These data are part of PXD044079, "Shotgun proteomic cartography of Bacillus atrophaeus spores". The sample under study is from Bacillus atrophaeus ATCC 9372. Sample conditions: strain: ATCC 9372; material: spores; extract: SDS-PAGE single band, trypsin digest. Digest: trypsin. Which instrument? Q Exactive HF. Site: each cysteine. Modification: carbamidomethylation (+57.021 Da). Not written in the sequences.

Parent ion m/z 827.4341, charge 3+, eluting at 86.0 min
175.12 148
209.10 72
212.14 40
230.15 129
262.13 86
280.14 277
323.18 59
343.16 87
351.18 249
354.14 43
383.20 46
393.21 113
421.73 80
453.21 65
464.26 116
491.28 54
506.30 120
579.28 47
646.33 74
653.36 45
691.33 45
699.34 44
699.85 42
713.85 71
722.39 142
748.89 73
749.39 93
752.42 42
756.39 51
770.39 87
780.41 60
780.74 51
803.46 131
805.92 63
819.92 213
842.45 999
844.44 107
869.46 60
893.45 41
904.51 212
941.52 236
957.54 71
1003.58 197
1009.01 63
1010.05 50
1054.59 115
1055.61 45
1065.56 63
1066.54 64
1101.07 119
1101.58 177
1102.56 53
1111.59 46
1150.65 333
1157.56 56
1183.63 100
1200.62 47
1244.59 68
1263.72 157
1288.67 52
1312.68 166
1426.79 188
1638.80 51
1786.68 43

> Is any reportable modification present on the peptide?
No, nothing to report.

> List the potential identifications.
AAHAIDEGKFKEEIVPVAWVDR
Probability correct: 0.99

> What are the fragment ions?
175.12 y1+
646.33 y5+
842.45 y7+
421.73 y7++
941.52 y8+
1054.59 y9+
1183.63 y10+
1312.68 y11+
1009.01 y17++
1065.56 y18++
1101.07 y19++
280.14 b3+
351.18 b4+
464.26 b5+
579.28 b6+
893.45 b9+
713.85 b13++
770.39 b14++
819.92 b15++
262.13 b3-H2O+
323.18 a4+
209.10 internal AH
1101.58 y19++ iso1

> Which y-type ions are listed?
y1, y5, y7, y8, y9, y10, y11, y17, y18 and y19.

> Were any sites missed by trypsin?
After K9 and K11; 2 in total.